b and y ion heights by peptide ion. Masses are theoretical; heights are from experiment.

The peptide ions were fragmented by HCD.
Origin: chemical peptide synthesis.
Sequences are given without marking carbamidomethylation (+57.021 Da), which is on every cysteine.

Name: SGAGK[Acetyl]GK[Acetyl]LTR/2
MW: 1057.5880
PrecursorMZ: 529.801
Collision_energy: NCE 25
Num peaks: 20
145.0608 120 b2
175.1190 110 y1
216.0979 150 b3
273.1194 70 b4
276.1666 180 y2
389.2507 190 y3
393.7452 90 y6^2
422.2560 360 y7^2
443.2249 290 b5
457.7745 519 y8^2
486.2853 150 y9^2
500.2463 20 b6
559.3562 90 y4
616.3777 999 y5
670.3519 60 b7
783.4359 50 b8
786.4832 130 y6
843.5047 310 y7
884.4836 30 b9
914.5418 40 y8

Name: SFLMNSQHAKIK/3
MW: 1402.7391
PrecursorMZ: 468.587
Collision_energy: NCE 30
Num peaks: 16
147.1128 180 y1
235.1077 460 b2
260.1969 110 y2
348.1918 50 b3
388.2918 60 y3
406.2429 60 y7^2
459.3289 100 y4
463.2643 330 y8^2
528.7845 749 y9^2
585.3266 999 y10^2
596.3879 140 y5
658.8608 40 y11^2
724.4464 50 y6
811.4785 140 y7
925.5214 300 y8
1056.5619 50 y9

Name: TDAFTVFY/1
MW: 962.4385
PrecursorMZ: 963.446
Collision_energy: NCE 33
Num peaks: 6
217.0819 390 b2
288.1190 999 b3
329.1496 430 y2
435.1874 320 b4
536.2351 330 b5
635.3035 110 b6

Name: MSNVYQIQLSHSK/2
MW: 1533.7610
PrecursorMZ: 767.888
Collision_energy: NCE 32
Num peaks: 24
147.1128 30 y1
219.0798 140 b2
234.1448 140 y2
333.1227 679 b3
371.2037 280 y3
432.1911 280 b4
458.2358 390 y4
470.7642 10 y8^2
552.2958 70 y9^2
571.3198 270 y5
595.2545 60 b5
601.8300 30 y10^2
658.8515 40 y11^2
699.3784 300 y6
702.3675 40 y12^2
723.3130 40 b6
812.4625 450 y7
836.3971 40 b7
940.5211 370 y8
1103.5844 999 y9
1202.6528 140 y10
1301.6307 10 b11
1316.6957 60 y11
1403.7278 40 y12

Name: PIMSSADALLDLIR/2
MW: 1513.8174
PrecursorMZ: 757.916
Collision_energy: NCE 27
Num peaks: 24
175.1190 60 y1
211.1441 729 b2
288.2030 40 y2
342.1846 230 b3
401.2871 100 y3
429.2166 110 b4
516.3140 100 y4
587.2858 40 b6
629.3981 150 y5
652.8476 80 y12^2
702.3127 90 b7
709.3896 30 y13^2
742.4822 130 y6
773.3498 50 b8
813.5193 180 y7
886.4339 40 b9
928.5462 260 y8
999.5833 260 y9
1086.6154 310 y10
1114.5449 40 b11
1173.6473 609 y11
1304.6879 999 y12
1340.7130 10 b13
1417.7720 80 y13

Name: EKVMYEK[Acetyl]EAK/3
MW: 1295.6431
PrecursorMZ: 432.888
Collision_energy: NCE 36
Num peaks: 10
147.1128 999 y1
218.1499 699 y2
258.1448 969 b2
259.1526 120 y4^2
347.1925 340 y3
357.2133 250 b3
488.2537 170 b4
517.2980 789 y4
646.3406 330 y5
809.4039 170 y6

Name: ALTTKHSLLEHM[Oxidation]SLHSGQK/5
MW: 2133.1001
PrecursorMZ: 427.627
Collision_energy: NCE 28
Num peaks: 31
147.1128 346 y1
185.1284 639 b2
210.1161 27 y4^2
275.1714 40 y2
278.6455 213 y5^2
332.1928 240 y3
335.1876 120 y6^2
347.5029 93 y9^3
378.7036 107 y7^2
390.5171 40 y10^3
411.2313 93 b11^3
419.2249 999 y4
428.2118 266 y11^3
452.2213 280 y8^2
465.9065 53 y12^3
489.2538 333 b13^3
494.9172 253 y13^3
520.7507 679 y9^2
540.6035 679 y14^3
556.2838 586 y5
583.3018 226 y15^3
585.2720 333 y10^2
616.9844 213 y16^3
641.8141 573 y11^2
650.6669 160 y17^3
669.3679 186 y6
698.3561 160 y12^2
741.8721 240 y13^2
756.3999 320 y7
810.4016 293 y14^2
903.4353 160 y8

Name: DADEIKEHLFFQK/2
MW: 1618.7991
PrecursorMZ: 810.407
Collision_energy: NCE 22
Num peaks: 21
147.1128 160 y1
275.1714 280 y2
422.2398 569 y3
431.1409 649 b4
544.2249 360 b5
569.3082 589 y4
595.3400 330 y9^2
659.8613 739 y10^2
682.3923 190 y5
717.3748 460 y11^2
737.3541 999 b12^2
752.8934 979 y12^2
819.4512 320 y6
938.4214 240 b8
948.4938 500 y7
1051.5055 410 b9
1076.5887 689 y8
1189.6729 240 y9
1198.5739 440 b10
1345.6423 410 b11
1473.7009 140 b12